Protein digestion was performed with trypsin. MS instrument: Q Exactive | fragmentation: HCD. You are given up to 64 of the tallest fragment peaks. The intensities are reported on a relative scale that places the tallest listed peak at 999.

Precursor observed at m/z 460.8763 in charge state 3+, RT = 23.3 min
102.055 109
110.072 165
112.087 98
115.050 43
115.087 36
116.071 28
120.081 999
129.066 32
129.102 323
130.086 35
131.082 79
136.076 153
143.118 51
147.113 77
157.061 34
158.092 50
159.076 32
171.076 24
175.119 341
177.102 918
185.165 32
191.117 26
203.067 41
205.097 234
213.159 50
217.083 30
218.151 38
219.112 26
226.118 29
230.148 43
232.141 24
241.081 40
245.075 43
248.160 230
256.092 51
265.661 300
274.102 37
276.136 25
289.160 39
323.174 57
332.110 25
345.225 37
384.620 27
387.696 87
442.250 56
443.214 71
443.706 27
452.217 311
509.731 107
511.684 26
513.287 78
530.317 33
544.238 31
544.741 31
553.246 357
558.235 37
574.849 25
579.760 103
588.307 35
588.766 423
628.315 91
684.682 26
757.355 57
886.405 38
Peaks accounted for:
- y1 +R, 175.12
- y4 +AQR, 530.32
- y4^2, 265.66
- y5^2 +D, 323.17
- y6^2 +E, 387.70
- y7^2 +E, 452.22
- y8^2 +D, 509.73
- y9^2 +S, 553.25
- y10^2 +A, 588.77
- b2 +GF, 205.10
- b3 +A, 276.14
- y1-17, 158.09
- y3-17, 442.25
- y4-17, 513.29
- y5-17, 628.32
- y6-17, 757.36
- y7-17, 886.41
- y7-18^2, 443.21
- y7-17^2, 443.71
- y9-18^2, 544.24
- y10-18^2, 579.76
- a2, 177.10
- int(AS-28), 131.08
- int(AS), 159.08
- int(FA-28), 191.12
- int(SD), 203.07
- int(DE-28), 217.08
- int(FA), 219.11
- int(DE), 245.08
- int(ASD-18), 256.09
- int(ASD), 274.10
- int(SDE), 332.11
- imm E, 102.06
- imm R-17, 112.09
- imm F, 120.08
- y9-18^2 M+1, 544.74
Rank 1: GFASDEEDAQRR - near certain
Theoretical neutral mass: 1379.6066 Da | Mass error: +0.4 ppm | Order not shown by the fragments: G1-F2, A9-R11